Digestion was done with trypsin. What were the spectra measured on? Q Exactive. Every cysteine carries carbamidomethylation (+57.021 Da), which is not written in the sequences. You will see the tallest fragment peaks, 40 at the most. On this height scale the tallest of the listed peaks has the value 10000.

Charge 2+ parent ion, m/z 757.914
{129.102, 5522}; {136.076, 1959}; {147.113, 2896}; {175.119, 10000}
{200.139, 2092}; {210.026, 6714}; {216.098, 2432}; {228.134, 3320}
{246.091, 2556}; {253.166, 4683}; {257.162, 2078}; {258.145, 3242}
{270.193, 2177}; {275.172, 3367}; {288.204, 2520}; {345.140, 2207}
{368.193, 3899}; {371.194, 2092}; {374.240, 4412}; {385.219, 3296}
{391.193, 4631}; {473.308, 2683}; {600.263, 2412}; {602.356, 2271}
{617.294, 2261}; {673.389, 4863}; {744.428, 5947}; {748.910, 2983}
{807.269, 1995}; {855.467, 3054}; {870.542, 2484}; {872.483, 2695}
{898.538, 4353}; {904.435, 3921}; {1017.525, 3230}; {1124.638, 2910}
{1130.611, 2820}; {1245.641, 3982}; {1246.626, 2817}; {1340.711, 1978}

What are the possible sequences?
IRDILSSLPESER
Certainty: firm, 99%

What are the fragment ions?
mz,ion
175.12,y1
253.17,b2-NH3
270.19,b2
368.19,b3-NH3
385.22,b3
391.19,y3
600.26,y5-NH3
617.29,y5
748.91,precursor-H2O++
870.54,a8
898.54,b8
904.44,y8
1017.53,y9
1124.64,b10
1130.61,y10
1245.64,y11
1340.71,b12